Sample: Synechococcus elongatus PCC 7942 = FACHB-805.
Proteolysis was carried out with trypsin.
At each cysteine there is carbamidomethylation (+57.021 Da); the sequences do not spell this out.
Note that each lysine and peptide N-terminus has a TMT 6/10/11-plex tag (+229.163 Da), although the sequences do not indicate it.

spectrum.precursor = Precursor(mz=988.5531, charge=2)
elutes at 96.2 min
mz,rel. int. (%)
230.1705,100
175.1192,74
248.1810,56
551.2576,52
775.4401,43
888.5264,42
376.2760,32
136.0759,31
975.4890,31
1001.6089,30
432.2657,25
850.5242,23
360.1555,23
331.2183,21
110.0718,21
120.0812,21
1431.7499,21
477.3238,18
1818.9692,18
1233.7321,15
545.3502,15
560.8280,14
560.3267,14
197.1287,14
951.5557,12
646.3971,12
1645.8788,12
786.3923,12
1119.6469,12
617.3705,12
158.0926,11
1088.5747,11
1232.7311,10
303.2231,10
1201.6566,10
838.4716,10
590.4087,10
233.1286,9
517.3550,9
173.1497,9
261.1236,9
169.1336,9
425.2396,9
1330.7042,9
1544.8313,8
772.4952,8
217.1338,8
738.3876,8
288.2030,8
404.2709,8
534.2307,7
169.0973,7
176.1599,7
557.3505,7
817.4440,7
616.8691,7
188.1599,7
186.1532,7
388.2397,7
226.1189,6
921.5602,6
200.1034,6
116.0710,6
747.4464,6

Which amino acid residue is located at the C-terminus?
Arginine (R).

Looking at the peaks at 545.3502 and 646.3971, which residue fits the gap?
The peaks are 101.0469 apart, matching threonine (T) with residue mass 101.0477.

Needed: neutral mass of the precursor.
The expression (m/z − 1.00728) × 2 evaluates to 1975.092 Da.

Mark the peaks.
y1 +R (175.1192); y4 +NFD (551.2576); y8 (975.4890); y9 +L (1088.5747); y10 +L (1201.6566); y11 +E (1330.7042); y12 +T (1431.7499); y13 +I (1544.8313); y14 +T (1645.8788); b1 +T (331.2183); b2 +T (432.2657); b3 +I (545.3502); b4 +T (646.3971); b5 +E (775.4401); b6 +L (888.5264); b7 +L (1001.6089); y1-NH3 (158.0926); y4-NH3 (534.2307); a1 (303.2231); a2 (404.2709); a3 (517.3550); a5 (747.4464); internal PV-CO (169.1336); internal PV (197.1287); internal PVID (425.2396); F immonium (120.0812); whole tag (230.1705)

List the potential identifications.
{"TTITELLPVIDNFDR": "confident"}

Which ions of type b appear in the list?
b1, b2, b3, b4, b5, b6 and b7.

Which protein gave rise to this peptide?
Protein GrpE (grpE, Q59984), residues 92 to 106; number of other genes with the same peptide: 1.